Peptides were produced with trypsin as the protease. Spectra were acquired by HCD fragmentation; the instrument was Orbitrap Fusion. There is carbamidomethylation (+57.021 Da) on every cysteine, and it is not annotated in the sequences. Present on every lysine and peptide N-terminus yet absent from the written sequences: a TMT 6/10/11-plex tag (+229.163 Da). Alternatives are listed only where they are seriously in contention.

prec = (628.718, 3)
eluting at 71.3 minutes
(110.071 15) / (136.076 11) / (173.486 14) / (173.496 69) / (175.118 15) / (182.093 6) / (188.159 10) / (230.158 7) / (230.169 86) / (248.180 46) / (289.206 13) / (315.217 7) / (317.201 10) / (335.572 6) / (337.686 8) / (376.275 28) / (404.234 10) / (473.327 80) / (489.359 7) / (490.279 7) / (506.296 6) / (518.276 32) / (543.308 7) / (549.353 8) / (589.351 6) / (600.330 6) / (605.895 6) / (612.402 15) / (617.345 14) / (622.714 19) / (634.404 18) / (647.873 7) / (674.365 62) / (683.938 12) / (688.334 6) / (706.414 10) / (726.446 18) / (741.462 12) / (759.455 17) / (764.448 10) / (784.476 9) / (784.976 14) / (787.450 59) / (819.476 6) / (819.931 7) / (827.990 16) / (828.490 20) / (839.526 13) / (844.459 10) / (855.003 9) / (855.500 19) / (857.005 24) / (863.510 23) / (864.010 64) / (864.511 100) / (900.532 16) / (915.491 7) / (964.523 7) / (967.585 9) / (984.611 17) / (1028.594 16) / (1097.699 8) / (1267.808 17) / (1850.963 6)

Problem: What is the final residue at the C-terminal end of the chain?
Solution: It is lysine (K).

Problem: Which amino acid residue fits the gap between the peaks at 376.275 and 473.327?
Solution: That is a gap of 97.052, so it matches proline (P) (residue mass 97.053).

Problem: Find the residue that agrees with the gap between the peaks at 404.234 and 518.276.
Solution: The residue matching the gap of 114.042 is asparagine (N), residue mass 114.043.

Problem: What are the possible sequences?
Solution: SSNVGLIQLNRPK, secure, 99%

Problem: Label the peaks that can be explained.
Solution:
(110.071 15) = ? / (136.076 11) = ? / (173.486 14) = ? / (173.496 69) = ? / (175.118 15) = ? / (182.093 6) = ? / (188.159 10) = ? / (230.158 7) = ? / (230.169 86) = cleaved tag / (248.180 46) = ? / (289.206 13) = a1+ / (315.217 7) = y3++ / (317.201 10) = b1+ / (335.572 6) = ? / (337.686 8) = ? / (376.275 28) = y1+ / (404.234 10) = b2+ / (473.327 80) = y2+ / (489.359 7) = ? / (490.279 7) = a3+ / (506.296 6) = ? / (518.276 32) = b3+ / (543.308 7) = ? / (549.353 8) = y7++ / (589.351 6) = a4+ / (600.330 6) = ? / (605.895 6) = y8++ / (612.402 15) = y3-NH3+ / (617.345 14) = b4+ / (622.714 19) = prec-H2O+++ / (634.404 18) = y9++ / (647.873 7) = ? / (674.365 62) = b5+ / (683.938 12) = y10++ / (688.334 6) = ? / (706.414 10) = b11++ / (726.446 18) = y4-NH3+ / (741.462 12) = ? / (759.455 17) = a6+ / (764.448 10) = ? / (784.476 9) = y12++ / (784.976 14) = y12++ iso1 / (787.450 59) = b6+ / (819.476 6) = ? / (819.931 7) = ? / (827.990 16) = ? / (828.490 20) = ? / (839.526 13) = y5-NH3+ / (844.459 10) = ? / (855.003 9) = ? / (855.500 19) = ? / (857.005 24) = ? / (863.510 23) = ? / (864.010 64) = ? / (864.511 100) = ? / (900.532 16) = b7+ / (915.491 7) = ? / (964.523 7) = ? / (967.585 9) = y6-NH3+ / (984.611 17) = y6+ / (1028.594 16) = b8+ / (1097.699 8) = y7+ / (1267.808 17) = y9+ / (1850.963 6) = ?